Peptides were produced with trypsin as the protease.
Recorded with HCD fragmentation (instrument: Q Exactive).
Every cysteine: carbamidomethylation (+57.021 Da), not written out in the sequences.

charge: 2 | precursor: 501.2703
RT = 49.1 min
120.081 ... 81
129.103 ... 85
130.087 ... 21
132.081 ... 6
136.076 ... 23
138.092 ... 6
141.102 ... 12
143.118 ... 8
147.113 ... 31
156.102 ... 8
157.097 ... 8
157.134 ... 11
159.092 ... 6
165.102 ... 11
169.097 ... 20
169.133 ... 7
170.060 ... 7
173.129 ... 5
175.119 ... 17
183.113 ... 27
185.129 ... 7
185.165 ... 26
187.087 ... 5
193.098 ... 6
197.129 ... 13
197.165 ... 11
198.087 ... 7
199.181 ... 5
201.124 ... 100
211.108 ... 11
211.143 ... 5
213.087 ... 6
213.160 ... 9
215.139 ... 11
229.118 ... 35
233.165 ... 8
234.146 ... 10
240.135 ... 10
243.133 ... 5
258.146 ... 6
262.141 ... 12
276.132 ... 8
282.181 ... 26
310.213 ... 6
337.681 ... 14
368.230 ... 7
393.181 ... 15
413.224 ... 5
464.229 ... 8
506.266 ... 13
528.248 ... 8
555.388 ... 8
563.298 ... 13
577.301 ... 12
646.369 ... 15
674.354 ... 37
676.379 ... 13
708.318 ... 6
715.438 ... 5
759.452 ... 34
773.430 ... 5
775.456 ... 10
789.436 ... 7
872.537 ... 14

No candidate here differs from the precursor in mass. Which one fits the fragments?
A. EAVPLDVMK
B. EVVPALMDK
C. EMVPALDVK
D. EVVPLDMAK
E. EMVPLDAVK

Choose B, EVVPALMDK.

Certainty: 0.99
Annotated peaks: y1-H2O (129.103); y1-NH3 (130.087); y1 (147.113); a2 (201.124); b2-H2O (211.108); b2 (229.118); y2 (262.141); internal-PAL (282.181); y6^2 (337.681); y3 (393.181); internal-PALM (413.224); y4 (506.266); internal-PALMD (528.248); y5 (577.301); y6 (674.354); y7 (773.430)